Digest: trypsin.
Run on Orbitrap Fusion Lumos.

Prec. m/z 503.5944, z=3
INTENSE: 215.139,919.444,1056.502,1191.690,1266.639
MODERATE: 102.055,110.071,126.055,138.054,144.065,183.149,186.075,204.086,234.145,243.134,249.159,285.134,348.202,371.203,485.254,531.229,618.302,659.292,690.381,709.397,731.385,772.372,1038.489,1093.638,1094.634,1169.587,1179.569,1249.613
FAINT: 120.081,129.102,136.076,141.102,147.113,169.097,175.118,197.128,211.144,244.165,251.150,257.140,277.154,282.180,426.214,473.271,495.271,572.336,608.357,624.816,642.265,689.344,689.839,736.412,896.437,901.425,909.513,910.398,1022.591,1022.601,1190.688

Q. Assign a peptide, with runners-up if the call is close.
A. LEPLHFLQC[+57.0215]HSK [confident]

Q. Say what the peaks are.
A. y1 (147.113), y2 (234.145), y3 (371.203), y4 (531.229), y5 (659.292), y6 (772.372), y7 (919.444), y8 (1056.502), y9 (1169.587), y10 (1266.639), b2 (243.134), y1-H2O (129.102), y5-NH3 (642.265), y8-H2O (1038.489), y10-NH3 (1249.613), y10-H2O++ (624.816), y11-H2O++ (689.344), a2 (215.139), PL-CO internal (183.149), PL internal (211.144), LH internal (251.150), HF-CO internal (257.140), HF internal (285.134), PLH internal (348.202), PLHF internal (495.271), PLHFL internal (608.357), PLHFLQ internal (736.412), E immonium (102.055), H immonium (110.071), F immonium (120.081)

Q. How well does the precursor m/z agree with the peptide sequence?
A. Using the theoretical m/z of 503.5941, one obtains an error of +0.5 ppm.